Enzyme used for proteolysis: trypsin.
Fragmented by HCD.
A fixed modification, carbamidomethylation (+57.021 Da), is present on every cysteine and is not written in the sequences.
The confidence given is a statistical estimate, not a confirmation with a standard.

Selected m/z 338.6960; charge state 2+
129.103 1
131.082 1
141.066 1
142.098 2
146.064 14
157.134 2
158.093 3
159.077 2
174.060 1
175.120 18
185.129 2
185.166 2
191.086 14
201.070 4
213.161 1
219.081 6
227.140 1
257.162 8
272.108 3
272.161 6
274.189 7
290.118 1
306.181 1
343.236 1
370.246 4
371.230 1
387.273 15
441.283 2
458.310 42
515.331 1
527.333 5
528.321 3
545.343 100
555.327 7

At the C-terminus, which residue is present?
Arginine (R)

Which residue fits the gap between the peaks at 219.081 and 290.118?
A residue mass of 71.037, that of alanine (A), matches the observed gap of 71.037.

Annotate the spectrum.
y1 = 175.120; y2 = 274.189; y3 = 387.273; y4 = 458.310; y5 = 545.343; b2 = 219.081; b3 = 290.118; y1-17 = 158.093; y2-17 = 257.162; y3-17 = 370.246; y4-17 = 441.283; y5-18 = 527.333; y5-17 = 528.321; b2-18 = 201.070; b3-18 = 272.108; a2 = 191.086; SA-28 internal = 131.082; SA-18 internal = 141.066; AL-28 internal = 157.134; SA internal = 159.077; AL internal = 185.129; LV-28 internal = 185.166; LV internal = 213.161; SAL internal = 272.161; SALV internal = 371.230

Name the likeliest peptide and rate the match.
MSALVR
Reliability: almost certain, 98%

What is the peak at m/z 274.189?
m/z 274.189 is identified as y2, representing the last 2 residues (VR), charge 1+.

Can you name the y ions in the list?
y1, y2, y3, y4 and y5.

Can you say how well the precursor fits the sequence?
The calculated m/z comes out at 338.6942, for an error of +5.4 ppm.

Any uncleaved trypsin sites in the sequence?
No, none.